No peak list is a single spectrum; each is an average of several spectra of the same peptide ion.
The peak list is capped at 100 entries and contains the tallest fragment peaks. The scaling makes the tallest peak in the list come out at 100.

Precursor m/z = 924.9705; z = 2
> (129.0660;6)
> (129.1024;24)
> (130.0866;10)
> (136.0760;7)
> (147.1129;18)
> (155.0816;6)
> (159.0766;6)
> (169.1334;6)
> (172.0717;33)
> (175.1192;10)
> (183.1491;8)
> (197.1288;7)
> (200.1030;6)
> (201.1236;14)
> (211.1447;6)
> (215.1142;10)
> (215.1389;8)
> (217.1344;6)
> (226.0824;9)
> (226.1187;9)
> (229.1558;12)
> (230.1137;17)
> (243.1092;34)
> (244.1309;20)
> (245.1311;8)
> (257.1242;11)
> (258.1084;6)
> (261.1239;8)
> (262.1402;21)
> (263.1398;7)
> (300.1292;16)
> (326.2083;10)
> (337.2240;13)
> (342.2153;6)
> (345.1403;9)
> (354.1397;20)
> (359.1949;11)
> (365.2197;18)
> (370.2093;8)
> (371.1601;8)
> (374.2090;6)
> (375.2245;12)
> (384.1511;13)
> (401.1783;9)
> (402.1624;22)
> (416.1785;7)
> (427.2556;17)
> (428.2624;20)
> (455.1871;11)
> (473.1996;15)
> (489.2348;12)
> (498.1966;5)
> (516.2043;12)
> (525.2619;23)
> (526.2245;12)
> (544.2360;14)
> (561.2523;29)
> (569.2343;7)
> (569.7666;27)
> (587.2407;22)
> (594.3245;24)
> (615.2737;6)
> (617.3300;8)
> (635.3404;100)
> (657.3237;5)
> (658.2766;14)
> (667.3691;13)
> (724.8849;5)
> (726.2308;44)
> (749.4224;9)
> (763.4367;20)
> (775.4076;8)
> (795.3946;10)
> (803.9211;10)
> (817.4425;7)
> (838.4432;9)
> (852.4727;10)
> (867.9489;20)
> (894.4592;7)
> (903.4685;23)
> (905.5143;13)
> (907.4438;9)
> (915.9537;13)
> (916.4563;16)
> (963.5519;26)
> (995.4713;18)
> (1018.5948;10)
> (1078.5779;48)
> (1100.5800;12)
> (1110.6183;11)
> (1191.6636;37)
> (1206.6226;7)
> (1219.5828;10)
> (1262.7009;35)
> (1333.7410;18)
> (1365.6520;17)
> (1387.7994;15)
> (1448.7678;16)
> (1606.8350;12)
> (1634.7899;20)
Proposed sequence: (+43.01)-AGAGTDAAIDSLKPYLDK
Posterior probability: 80%
Close rivals: (+43.01)-AGAGTDAAIDSIKPYLDK (20%)
Assigned peaks (best match): y_5 635.3404; y_9 1078.5779; y_10 1191.6636; y_11 1262.7009; b_3 243.1092; b_2 172.0717; y_8 963.5519; y_1-H2O 129.1024; b_7 587.2407; y_2 262.1402; y_6 763.4367; y_17²⁺ 867.9489; y_2-H2O 244.1309; y_12 1333.7410; y_1 147.1129; int(AGT) 230.1137; y_13 1448.7678; b_4 300.1292; precursor-NH3²⁺ 916.4563; b_8 658.2766; int(SL) 201.1236; y_12²⁺ 667.3691; b_6 516.2043; y_3 375.2245; y_15 1606.8350; int(PYLD) 489.2348; a_3 215.1142; y_1-NH3 130.0866; y_15²⁺ 803.9211; int(AGTD) 345.1403; b_5 401.1783; y_5-H2O 617.3300; y_14²⁺ 775.4076; int(PY) 261.1239; b_7-H2O 569.2343; immonium Y 136.0760; y_2 isotope 263.1398; int(GT) 159.0766; int(DAA) 258.1084; int(GA) 129.0660; int(PYL) 374.2090; y_13²⁺ 724.8849; b_6-H2O 498.1966

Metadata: The analysed material came from Escherichia coli. Fragment ions were generated by HCD.